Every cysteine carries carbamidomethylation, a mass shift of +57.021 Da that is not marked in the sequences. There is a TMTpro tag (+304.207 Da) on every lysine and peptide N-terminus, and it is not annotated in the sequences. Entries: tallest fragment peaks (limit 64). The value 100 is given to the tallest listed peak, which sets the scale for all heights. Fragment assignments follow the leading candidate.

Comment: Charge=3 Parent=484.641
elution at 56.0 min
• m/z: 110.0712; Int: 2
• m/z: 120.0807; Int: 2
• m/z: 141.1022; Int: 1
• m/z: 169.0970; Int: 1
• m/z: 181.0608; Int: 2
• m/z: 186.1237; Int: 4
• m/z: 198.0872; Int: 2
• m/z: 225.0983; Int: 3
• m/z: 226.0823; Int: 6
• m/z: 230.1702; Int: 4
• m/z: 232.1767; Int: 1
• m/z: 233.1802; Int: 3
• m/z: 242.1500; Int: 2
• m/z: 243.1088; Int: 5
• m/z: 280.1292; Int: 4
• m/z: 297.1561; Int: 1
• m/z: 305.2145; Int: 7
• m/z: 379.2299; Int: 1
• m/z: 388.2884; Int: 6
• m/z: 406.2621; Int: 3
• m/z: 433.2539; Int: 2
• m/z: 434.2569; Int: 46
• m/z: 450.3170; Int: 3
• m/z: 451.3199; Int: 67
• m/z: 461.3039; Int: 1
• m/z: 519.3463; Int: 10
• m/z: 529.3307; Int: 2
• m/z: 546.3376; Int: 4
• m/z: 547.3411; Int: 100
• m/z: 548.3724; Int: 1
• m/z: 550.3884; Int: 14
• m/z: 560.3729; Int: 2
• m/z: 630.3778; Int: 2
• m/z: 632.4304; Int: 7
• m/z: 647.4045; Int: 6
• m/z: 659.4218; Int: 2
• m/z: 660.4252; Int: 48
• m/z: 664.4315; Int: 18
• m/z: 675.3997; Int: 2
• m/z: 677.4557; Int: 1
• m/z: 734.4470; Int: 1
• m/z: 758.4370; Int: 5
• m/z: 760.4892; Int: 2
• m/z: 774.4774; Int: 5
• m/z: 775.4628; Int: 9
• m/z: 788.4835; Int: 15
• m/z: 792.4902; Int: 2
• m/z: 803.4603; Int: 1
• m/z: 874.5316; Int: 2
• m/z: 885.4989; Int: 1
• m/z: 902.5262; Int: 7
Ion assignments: 451.3199 y1 +K; 550.3884 y2 +V; 664.4315 y3 +N; 792.4902 y4 +Q; 434.2569 b1 +E; 547.3411 b2 +L; 660.4252 b3 +I; 788.4835 b4 +Q; 902.5262 b5 +N; 647.4045 y3-NH3; 774.4774 y4-H2O; 775.4628 y4-NH3; 529.3307 b2-H2O; 885.4989 b5-NH3; 406.2621 a1; 519.3463 a2; 632.4304 a3; 760.4892 a4; 874.5316 a5; 242.1500 int IQ; 243.1088 int QN; 305.2145 tag ion
Shortlist: {"ELIQNVK": 0.99}
Elemental formula: C53[13C]14H116N12[15N]4O18
Monoisotopic mass: 1450.9005 Da
Bonds covered: 6 of 6
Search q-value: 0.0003
Precursor neutral mass: 1450.901 Da
Stretches of unproven order: none

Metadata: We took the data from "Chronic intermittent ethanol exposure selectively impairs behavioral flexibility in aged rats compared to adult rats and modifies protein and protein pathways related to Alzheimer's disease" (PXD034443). The sample is from Rattus norvegicus. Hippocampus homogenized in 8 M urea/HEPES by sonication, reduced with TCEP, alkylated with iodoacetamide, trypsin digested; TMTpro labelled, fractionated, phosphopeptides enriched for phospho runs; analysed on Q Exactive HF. Conditions of this sample: material: hippocampus; time: aged (70 weeks old at start); tmt mix: ethanol gavage and water gavage rats; fraction: 7. Digestion enzyme: trypsin. Analysis was carried out on Q Exactive HF.